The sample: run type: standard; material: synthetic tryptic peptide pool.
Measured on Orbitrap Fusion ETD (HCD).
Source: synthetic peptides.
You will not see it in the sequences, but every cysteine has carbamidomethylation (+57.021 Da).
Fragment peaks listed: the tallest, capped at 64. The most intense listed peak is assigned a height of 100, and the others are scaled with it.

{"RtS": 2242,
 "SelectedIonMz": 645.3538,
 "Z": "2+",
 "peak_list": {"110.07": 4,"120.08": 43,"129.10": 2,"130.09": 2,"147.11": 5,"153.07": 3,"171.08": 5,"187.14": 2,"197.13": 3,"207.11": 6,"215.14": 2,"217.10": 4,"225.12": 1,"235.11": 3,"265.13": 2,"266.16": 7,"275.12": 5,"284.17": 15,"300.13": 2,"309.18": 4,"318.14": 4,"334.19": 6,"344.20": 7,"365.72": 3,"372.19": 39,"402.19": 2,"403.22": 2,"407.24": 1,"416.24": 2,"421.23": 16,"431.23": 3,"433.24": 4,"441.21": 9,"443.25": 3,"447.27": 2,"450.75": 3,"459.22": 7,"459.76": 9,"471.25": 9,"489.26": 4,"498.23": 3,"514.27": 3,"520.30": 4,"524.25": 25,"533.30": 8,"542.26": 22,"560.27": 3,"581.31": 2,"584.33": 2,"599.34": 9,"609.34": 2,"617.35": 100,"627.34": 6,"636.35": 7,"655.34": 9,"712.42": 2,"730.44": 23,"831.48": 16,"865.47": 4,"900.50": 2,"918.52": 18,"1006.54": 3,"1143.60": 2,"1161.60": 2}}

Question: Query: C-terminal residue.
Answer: Lysine [K].

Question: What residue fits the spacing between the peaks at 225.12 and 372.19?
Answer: Taking the difference yields 147.07, in agreement with phenylalanine (F), residue mass 147.07.

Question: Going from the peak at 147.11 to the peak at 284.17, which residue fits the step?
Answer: The two peaks differ by 137.06; this matches histidine (H), residue mass 137.06.

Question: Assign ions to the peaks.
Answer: 147.11 (y(1)), 284.17 (y(2)), 421.23 (y(3)), 520.30 (y(4)), 617.35 (y(5)), 309.18 (y(5)++), 730.44 (y(6)), 365.72 (y(6)++), 831.48 (y(7)), 416.24 (y(7)++), 918.52 (y(8)), 459.76 (y(8)++), 533.30 (y(9)++), 225.12 (b(2)), 372.19 (b(3)), 459.22 (b(4)), 560.27 (b(5)), 1006.54 (b(9)), 1143.60 (b(10)), 129.10 (y(1)-H2O), 130.09 (y(1)-NH3), 266.16 (y(2)-H2O), 403.22 (y(3)-H2O), 407.24 (y(7)-H2O++), 900.50 (y(8)-H2O), 450.75 (y(8)-H2O++), 207.11 (b(2)-H2O), 441.21 (b(4)-H2O), 542.26 (b(5)-H2O), 655.34 (b(6)-H2O), 197.13 (a(2)), 344.20 (a(3)), 431.23 (a(4)), 636.35 (precursor-H2O++), 187.14 (internal TL-CO), 215.14 (internal TL), 217.10 (internal FS-H2O), 235.11 (internal FS), 275.12 (internal HH), 334.19 (internal PVH), 447.27 (internal LPVH), 471.25 (internal PVHH), 110.07 (Imm-H), 120.08 (Imm-F)

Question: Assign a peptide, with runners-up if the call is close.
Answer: [-17.0265]-QLFSTLPVHHK 99%

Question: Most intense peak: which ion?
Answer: For m/z 617.35, the assignment is y(5): the last 5 residues (PVHHK), charge 1+.

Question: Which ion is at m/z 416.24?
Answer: It is y(7)++ at m/z 416.24: the last 7 residues (TLPVHHK), charge 2+.

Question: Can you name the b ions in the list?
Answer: b2, b3, b4, b5, b9 and b10.

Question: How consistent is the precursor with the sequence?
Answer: The m/z calculates to 645.3537, so the error is +0.2 ppm.